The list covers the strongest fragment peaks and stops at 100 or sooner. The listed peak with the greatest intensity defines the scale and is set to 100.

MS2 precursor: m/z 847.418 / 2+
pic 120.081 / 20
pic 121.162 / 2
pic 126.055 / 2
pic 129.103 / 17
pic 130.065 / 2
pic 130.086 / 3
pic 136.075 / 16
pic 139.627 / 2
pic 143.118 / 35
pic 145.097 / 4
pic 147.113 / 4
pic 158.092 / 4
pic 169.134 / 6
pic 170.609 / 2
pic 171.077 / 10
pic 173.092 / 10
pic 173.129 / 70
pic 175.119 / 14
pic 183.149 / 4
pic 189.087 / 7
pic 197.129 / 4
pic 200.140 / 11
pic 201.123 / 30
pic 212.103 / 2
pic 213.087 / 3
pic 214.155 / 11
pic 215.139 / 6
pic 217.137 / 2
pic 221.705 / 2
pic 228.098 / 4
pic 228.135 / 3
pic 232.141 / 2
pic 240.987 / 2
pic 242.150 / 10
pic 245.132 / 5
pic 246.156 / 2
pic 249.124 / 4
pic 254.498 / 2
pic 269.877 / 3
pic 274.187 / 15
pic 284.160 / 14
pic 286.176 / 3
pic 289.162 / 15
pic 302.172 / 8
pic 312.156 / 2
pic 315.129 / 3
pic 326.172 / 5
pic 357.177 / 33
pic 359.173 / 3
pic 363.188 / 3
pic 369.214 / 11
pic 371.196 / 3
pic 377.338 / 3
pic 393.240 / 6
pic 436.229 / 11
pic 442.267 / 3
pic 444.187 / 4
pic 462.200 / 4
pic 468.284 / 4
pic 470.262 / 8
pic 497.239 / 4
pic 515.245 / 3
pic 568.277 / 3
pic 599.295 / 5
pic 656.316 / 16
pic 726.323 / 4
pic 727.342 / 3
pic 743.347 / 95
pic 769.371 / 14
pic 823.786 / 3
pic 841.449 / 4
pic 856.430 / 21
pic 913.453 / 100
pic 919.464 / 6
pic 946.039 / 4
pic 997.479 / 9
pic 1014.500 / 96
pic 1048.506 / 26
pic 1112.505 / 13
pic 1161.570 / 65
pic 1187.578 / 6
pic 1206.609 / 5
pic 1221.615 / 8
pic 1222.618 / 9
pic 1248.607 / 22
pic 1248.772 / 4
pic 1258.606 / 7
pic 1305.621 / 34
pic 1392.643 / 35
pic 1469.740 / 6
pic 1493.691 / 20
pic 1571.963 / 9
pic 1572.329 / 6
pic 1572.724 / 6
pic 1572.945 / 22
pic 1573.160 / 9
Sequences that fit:
- SITSGSFTGISGYFGGR [good]
Theoretical neutral mass: 1692.8107 Da
Share of listed intensity explained: 64%
Cleavages seen: 15 of 16
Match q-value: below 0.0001
Precursor neutral mass: 1692.821 Da
Order not shown by the fragments: S1-I2
Matched peaks: 120.08 [imm F], 136.08 [imm Y], 158.09 [y1-NH3], 171.08 [internal TS-H2O], 173.13 [a2], 175.12 [y1], 189.09 [internal TS], 197.13 [internal IT-H2O], 201.12 [b2], 215.14 [internal IT], 232.14 [y2], 249.12 [internal FT], 284.16 [b3-H2O], 289.16 [y3], 302.17 [b3], 371.20 [b4-H2O], 436.23 [y4], 515.25 [b6-H2O], 599.30 [y5], 656.32 [y6], 726.32 [y7-NH3], 743.35 [y7], 856.43 [y8], 913.45 [y9], 997.48 [y10-NH3], 1014.50 [y10], 1161.57 [y11], 1248.61 [y12], 1258.61 [b13], 1305.62 [y13], 1392.64 [y14], 1493.69 [y15]

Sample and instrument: The origin of the sample is Schistosoma mansoni. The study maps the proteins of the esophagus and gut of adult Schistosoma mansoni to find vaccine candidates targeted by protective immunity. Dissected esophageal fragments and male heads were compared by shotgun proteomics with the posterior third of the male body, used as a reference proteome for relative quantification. Enzyme used for proteolysis: trypsin.